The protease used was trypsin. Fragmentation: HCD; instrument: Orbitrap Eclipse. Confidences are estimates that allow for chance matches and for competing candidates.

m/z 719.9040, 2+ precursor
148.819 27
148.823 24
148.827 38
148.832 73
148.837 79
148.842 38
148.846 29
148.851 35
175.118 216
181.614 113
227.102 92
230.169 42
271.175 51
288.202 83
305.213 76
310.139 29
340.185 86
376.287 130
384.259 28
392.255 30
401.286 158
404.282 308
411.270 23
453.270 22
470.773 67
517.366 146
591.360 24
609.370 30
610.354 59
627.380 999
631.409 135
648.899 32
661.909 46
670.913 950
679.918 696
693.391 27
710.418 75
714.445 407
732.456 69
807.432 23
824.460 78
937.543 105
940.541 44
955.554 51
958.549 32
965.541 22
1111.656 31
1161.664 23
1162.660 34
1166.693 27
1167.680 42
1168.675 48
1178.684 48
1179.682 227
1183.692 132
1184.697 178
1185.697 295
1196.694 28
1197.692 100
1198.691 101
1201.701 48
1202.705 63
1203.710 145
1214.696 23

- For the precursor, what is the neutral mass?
  1437.793 Da, the result of (m/z minus 1.00728) times 2.

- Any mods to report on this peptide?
  Yes, list a TMTpro tag on the N-terminus and phosphorylation on T4.

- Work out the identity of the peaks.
  175.118 → y1
227.102 → internal PE
271.175 → y2-NH3
288.202 → y2
305.213 → whole tag
340.185 → internal PEI
376.287 → a1
384.259 → y3-NH3
401.286 → y3
404.282 → b1
453.270 → internal PEIL
517.366 → b2
609.370 → y5-H2O
610.354 → y5-NH3
627.380 → y5
631.409 → b3
670.913 → precursor-H3PO4(2+)
710.418 → y6-H3PO4
714.445 → b4-H3PO4
824.460 → y7-H3PO4
937.543 → y8-H3PO4
940.541 → b6-H3PO4

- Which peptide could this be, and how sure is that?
  (+304.21)-VINT(+79.97)PEILR 99%

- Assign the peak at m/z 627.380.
  The peak at m/z 627.380 belongs to y5, i.e. the last 5 residues (PEILR), charge 1+.

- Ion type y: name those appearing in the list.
  y1, y2, y3 and y5.